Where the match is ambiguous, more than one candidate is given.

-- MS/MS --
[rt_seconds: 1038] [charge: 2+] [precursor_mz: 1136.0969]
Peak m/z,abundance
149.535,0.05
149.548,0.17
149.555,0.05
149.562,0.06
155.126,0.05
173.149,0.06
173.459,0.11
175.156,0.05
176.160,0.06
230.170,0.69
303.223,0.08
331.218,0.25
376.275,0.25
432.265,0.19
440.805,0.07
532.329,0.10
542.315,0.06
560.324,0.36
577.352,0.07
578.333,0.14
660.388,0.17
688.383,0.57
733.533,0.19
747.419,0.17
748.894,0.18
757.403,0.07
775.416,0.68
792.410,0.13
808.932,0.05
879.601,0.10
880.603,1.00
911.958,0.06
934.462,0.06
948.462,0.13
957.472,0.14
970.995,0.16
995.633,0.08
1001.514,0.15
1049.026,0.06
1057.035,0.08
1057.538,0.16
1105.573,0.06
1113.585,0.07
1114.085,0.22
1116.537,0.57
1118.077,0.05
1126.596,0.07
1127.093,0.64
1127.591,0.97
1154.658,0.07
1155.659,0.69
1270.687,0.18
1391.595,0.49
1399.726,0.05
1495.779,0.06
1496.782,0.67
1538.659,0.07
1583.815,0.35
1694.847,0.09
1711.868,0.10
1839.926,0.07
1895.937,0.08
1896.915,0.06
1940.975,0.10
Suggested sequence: [TMT6plex]-TTQQSPEDC[Carbamidomethyl]DFK[TMT6plex]K[TMT6plex]
Probability: 99%
Runners-up: none
Precursor error: -1.3 ppm | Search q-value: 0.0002 | From protein: Cathelicidin antimicrobial peptide (CAMP, P49913) | Residues: 89-101 | Order not shown by the fragments: none
Explained peaks: 230.17 = cleaved tag | 303.22 = a1 | 331.22 = b1 | 376.28 = y1 | 432.27 = b2 | 532.33 = a3 | 542.32 = b3-H2O | 560.32 = b3 | 660.39 = a4 | 688.38 = b4 | 733.53 = y2 | 747.42 = a5 | 748.89 = y8 2+ | 757.40 = b5-H2O | 775.42 = b5 | 792.41 = y9 2+ | 880.60 = y3 | 911.96 = y11-NH3 2+ | 948.46 = b12 2+ | 971.00 = y12 2+ | 995.63 = y4 | 1001.51 = b7 | 1116.54 = b8 | 1127.09 = precursor-H2O 2+ | 1127.59 = precursor-NH3 2+ | 1155.66 = y5 | 1270.69 = y6 | 1391.60 = b10 | 1399.73 = y7 | 1496.78 = y8 | 1538.66 = b11 | 1583.82 = y9 | 1694.85 = y10-NH3 | 1711.87 = y10 | 1839.93 = y11 | 1895.94 = b12 | 1940.98 = y12

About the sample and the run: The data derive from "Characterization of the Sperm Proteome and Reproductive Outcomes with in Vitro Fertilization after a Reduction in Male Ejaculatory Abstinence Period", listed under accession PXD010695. The sample under study is from Homo sapiens. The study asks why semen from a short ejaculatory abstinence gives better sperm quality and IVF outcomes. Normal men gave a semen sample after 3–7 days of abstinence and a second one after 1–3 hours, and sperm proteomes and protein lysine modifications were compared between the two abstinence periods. Conditions of this sample: material: sperm from semen; clinical group: normal. Proteolysis was carried out with trypsin. Fragmentation by HCD; spectra measured on Orbitrap Fusion.